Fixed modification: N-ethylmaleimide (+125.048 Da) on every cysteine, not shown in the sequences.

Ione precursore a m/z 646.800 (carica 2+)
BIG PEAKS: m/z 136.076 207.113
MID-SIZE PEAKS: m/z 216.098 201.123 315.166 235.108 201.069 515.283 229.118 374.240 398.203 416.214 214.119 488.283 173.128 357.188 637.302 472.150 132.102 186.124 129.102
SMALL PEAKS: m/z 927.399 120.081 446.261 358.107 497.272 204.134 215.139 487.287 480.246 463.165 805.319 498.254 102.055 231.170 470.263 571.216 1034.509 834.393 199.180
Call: YACENVNK[+114.0429]L, high, 99%
Modifications: a diglycine remnant of ubiquitin on K8; Elemental formula: C55H85N15O19S; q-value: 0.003; Taxon: Caenorhabditis elegans; Observed mass: 1291.585 Da
Labelled peaks: {"136.076": "Y immonium", "207.113": "a2", "235.108": "b2", "374.240": "y2", "488.283": "y3", "472.150": "int. CEN", "132.102": "y1", "463.165": "b3", "805.319": "b6", "102.055": "E immonium", "571.216": "int. CENV"}

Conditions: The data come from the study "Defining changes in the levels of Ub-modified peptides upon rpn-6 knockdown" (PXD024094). The sample was prepared from Caenorhabditis elegans. Sample conditions: material: whole worms; genotype: wild type; time: day 5 of adulthood; extract: diGly (K-ε-GG) peptide enrichment; treatment: vector RNAi (control). Digestion enzyme: trypsin. Measured on Q Exactive HF (HCD).